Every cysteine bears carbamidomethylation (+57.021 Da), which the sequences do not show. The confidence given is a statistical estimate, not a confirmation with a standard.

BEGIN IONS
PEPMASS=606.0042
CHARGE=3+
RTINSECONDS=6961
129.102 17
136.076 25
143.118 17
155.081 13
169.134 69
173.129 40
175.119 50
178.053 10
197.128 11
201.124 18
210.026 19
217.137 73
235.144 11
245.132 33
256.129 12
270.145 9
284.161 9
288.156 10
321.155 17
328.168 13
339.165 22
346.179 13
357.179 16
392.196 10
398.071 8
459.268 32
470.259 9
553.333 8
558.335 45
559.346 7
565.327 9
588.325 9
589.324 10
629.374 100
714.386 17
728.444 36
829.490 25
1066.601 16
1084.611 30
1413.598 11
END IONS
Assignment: LMTVSSLPGTTVAVNAVR
Assignment confidence: near certain, 99%
Calculated monoisotopic mass: 1814.9924 Da
Intensity explained: 66%
Bond coverage: 9 of 17
Protein: G domain-containing protein (LtaPh_3009700, A0A640KLT9)
Neutral mass: 1814.991 Da
Stretches of unproven order: L1-M2, V4-L7, P8-T10, N15-V17
Annotated peaks:
y6 629.37
a2 217.14
y1 175.12
y5 558.34
int TV-CO 173.13
y7 728.44
b2 245.13
y4 459.27
y11 1084.61
y8 829.49
int TV 201.12
b7-H2O 714.39
int PGTT 357.18
y11-H2O 1066.60
b3-H2O 328.17
b3 346.18
int PG 155.08
int PGT 256.13
int TVS 288.16
int TVS-H2O 270.15

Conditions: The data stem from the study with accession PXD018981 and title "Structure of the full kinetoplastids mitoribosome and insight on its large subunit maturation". Species in the dataset: Leishmania tarentolae and Trypanosoma cruzi cruzi. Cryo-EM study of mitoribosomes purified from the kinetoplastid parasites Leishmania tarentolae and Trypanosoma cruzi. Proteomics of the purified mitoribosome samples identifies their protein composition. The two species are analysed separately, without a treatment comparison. Proteolysis was carried out with trypsin. The measurements used Q Exactive as the mass spectrometer and HCD for fragmentation.